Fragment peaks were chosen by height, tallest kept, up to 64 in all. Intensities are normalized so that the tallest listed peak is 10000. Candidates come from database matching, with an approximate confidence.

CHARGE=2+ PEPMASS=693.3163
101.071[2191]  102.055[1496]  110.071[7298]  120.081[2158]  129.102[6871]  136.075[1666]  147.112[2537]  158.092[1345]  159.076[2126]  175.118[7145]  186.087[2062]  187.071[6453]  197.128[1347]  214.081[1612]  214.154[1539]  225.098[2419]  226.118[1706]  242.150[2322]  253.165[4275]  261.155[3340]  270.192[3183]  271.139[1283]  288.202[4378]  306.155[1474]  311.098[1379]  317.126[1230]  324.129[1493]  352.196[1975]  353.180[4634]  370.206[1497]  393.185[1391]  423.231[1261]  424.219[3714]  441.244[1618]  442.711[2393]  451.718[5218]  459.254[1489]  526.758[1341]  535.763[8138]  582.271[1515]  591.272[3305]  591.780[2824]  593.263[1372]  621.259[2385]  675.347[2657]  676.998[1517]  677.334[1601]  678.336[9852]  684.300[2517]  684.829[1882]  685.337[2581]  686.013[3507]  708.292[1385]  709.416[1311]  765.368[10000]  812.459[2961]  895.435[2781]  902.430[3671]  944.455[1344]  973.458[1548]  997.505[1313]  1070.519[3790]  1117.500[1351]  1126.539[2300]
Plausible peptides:
1) GEEPAHSPVFC(cam)R: almost certain, 99%
Mods: carbamidomethylation on C11
Chemical formula: C59H88N18O19S
Monoisotopic mass: 1384.6194 Da
Error: -1.0 ppm
Matched intensity: 50%
Measured neutral mass: 1384.618 Da
Order not fixed by the main ion series: G1-E2, P8-C11
Fragment assignments:
765.368  y6+
678.336  y5+
535.763  y9++
110.071  immonium H
175.118  y1+
187.071  b2+
451.718  y7++
1070.519  y9+
902.430  y7+
591.272  y10-H2O++
684.300  precursor-H2O++
225.098  int HS
442.711  y7-H2O++
621.259  b6+
120.081  immonium F
159.076  a2+
973.458  y8+
102.055  immonium E
306.155  int PAH
393.185  int PAHS
708.292  b7+
593.263  a6+
197.128  int PV
158.092  y1-NH3+
526.758  y9-H2O++

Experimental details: The biological material was derived from Homo sapiens. Digestion enzyme: trypsin. Peptide fragmentation: HCD.